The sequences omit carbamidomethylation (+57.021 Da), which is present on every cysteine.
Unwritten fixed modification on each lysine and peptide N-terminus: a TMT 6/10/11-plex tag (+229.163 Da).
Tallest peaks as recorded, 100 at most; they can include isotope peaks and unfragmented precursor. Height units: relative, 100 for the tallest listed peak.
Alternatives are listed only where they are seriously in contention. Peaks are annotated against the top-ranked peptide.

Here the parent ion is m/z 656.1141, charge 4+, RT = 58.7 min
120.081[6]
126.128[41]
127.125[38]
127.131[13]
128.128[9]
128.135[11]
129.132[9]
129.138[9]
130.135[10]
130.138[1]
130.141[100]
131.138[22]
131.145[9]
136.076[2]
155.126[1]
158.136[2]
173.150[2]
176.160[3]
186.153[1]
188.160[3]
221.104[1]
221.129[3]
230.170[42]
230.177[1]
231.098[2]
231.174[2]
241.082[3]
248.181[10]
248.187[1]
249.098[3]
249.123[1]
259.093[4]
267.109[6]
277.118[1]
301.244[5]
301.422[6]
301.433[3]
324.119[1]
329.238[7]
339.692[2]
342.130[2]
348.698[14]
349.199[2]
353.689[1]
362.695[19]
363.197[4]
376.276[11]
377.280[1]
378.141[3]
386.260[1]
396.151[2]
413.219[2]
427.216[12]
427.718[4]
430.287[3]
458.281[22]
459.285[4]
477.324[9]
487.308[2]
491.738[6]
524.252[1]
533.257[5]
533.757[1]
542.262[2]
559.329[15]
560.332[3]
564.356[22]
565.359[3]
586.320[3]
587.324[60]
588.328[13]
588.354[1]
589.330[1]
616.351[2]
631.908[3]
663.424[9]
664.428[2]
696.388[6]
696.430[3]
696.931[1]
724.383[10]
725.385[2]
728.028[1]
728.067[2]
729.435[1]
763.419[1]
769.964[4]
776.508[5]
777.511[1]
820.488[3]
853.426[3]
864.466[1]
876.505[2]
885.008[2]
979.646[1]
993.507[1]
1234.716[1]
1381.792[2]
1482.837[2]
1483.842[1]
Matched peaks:
mz,ion
376.276,y1
477.324,y2
564.356,y3
663.424,y4
776.508,y5
631.908,y7++
696.430,y8++
769.964,y9++
820.488,y10++
885.008,y11++
329.238,b1
458.281,b2
587.324,b3
724.383,b4
362.695,b4++
853.426,b5
427.216,b5++
491.738,b6++
542.262,b7++
353.689,b4-H2O++
533.257,b7-H2O++
301.244,a1
430.287,a2
559.329,a3
696.388,a4
221.129,TF-CO internal
231.098,ET internal
241.082,EE-H2O internal
249.098,EH-H2O internal
249.123,TF internal
259.093,EE internal
267.109,EH internal
277.118,FE internal
378.141,EEH-H2O internal
396.151,EEH internal
487.308,EK internal
616.351,EEK internal
729.435,EEKL internal
763.419,FEEK internal
120.081,imm(F)
230.170,cleaved tag
126.128,reporter ion
127.125,reporter ion
127.131,reporter ion
128.128,reporter ion
128.135,reporter ion
129.132,reporter ion
129.138,reporter ion
130.135,reporter ion
130.138,reporter ion
130.141,reporter ion
131.138,reporter ion
131.145,reporter ion
231.174,cleaved tag isotope
363.197,b4++ isotope
377.280,y1 isotope
427.718,b5++ isotope
459.285,b2 isotope
533.757,b7-H2O++ isotope
560.332,a3 isotope
565.359,y3 isotope
588.328,b3 isotope
589.330,b3 2nd isotope
664.428,y4 isotope
696.931,y8++ isotope
725.385,b4 isotope
777.511,y5 isotope
Matches: {"VEEHEETFEEKLVSTK": 0.99}
Mods: only the fixed ones
Formula: C108[13C]12H192N23[15N]3O38
Mass error: +2.6 ppm
Bond coverage: 14 of 15
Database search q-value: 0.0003
Protein: Neurofilament medium polypeptide (Nefm, P08553)
Taxon: Mus musculus
Order taken from the database: E10-K11

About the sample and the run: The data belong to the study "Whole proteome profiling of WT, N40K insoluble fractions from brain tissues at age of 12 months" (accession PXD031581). The biological source of the sample is Mus musculus. Experimental condition: run type: fraction series; material: hippocampus; time: 12 months of age; extract: RIPA-insoluble fraction (8 M urea, 2% SDS); tmt mix: wild type and N40K transgenic; fraction: 32. The sample was digested using trypsin. Fragmentation: HCD; instrument: Q Exactive HF.